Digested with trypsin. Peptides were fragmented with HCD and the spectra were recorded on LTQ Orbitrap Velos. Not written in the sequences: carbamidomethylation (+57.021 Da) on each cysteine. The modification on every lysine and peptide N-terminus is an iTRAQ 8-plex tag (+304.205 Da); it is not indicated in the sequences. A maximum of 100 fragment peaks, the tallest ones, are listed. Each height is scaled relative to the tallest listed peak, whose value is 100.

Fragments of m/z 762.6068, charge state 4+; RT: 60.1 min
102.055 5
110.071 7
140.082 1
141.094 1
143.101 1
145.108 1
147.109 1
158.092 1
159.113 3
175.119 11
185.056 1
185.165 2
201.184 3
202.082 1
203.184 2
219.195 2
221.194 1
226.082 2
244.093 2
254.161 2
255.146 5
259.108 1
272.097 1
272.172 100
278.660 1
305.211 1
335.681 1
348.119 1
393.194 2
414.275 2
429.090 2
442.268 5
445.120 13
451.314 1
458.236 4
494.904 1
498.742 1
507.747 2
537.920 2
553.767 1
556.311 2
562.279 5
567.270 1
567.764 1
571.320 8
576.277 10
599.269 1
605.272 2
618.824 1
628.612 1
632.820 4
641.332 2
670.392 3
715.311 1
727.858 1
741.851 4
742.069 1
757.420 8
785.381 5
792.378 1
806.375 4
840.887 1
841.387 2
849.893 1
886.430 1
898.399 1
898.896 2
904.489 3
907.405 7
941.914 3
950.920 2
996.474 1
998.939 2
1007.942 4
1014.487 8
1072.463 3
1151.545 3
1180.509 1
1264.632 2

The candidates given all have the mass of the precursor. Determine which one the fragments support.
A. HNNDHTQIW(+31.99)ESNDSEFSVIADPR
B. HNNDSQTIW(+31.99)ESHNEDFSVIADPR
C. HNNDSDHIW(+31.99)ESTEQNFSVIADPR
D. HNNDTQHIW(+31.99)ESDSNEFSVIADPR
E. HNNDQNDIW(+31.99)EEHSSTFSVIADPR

D - HNNDTQHIW(+31.99)ESDSNEFSVIADPR. Match counts for b and y ions: 25 for A, 15 for B, 15 for C, 31 for D and 15 for E.

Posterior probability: 0.90
Marked peaks: 272.172 is y2 | 175.119 is y1 | 576.277 is b7^2 | 1014.487 is b6 | 757.420 is y7 | 571.320 is y5 | 907.405 is b12^2 | 110.071 is imm(H) | 255.146 is y2-NH3 | 442.268 is b1 | 785.381 is b4 | 102.055 is imm(E) | 741.851 is b9^2 | 806.375 is b10^2 | 632.820 is b8^2 | 1007.942 is b14^2 | 458.236 is y4 | 670.392 is y6 | 1151.545 is b7 | 941.914 is b13-H2O^2 | 1072.463 is b15^2 | 904.489 is y8 | 254.161 is y2-H2O | 605.272 is b12^3 | 393.194 is b4^2 | 898.896 is b12-NH3^2 | 507.747 is b6^2 | 950.920 is b13^2 | 841.387 is b11-H2O^2 iso1 | 1264.632 is b8 | 556.311 is b2 | 226.082 is internal NE-H2O | 414.275 is a1 | 244.093 is internal NE | 537.920 is b10^3 | 998.939 is b14-H2O^2 | 567.764 is b7-NH3^2 | 849.893 is b11^2 | 886.430 is b5 | 1180.509 is b17-H2O^2 | 715.311 is b15^3 | 348.119 is internal W(+31.99)E | 996.474 is b6-H2O | 567.270 is b7-H2O^2 | 898.399 is b12-H2O^2 | 202.082 is internal SN | 494.904 is b9^3 | 305.211 is whole tag | 335.681 is b3^2 | 278.660 is b2^2 | 840.887 is b11-H2O^2 | 498.742 is b6-H2O^2 | 158.092 is y1-NH3